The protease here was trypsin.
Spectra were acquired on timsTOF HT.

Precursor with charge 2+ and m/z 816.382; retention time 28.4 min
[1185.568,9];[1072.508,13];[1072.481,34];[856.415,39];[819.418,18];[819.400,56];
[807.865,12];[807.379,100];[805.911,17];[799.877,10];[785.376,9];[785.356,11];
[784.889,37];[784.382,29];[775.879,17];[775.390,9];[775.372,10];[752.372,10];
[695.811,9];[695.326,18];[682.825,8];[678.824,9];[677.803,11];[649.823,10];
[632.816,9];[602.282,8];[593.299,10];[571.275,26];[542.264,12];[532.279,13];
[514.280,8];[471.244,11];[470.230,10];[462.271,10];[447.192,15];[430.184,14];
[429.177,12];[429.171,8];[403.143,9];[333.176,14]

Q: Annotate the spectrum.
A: 333.18 y3+, 403.14 internal SEGE, 429.18 b4-H2O+, 447.19 b4+, 470.23 y4+, 542.26 b5-H2O+, 571.28 y5+, 593.30 y11++, 695.33 y13++, 784.38 prec-CH4SO++, 784.89 prec-CH4SO++ isotope, 807.38 prec-H2O++, 807.87 prec-NH3++, 856.42 y8+, 1072.48 y10+, 1185.57 y11+

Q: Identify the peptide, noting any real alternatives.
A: ELGM[+15.9949]ISEGEVTHEGK [0.99]

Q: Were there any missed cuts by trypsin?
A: Missed cleavages: none.

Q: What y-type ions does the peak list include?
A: y3, y4, y5, y8, y10, y11 and y13.

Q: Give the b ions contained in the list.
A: b4.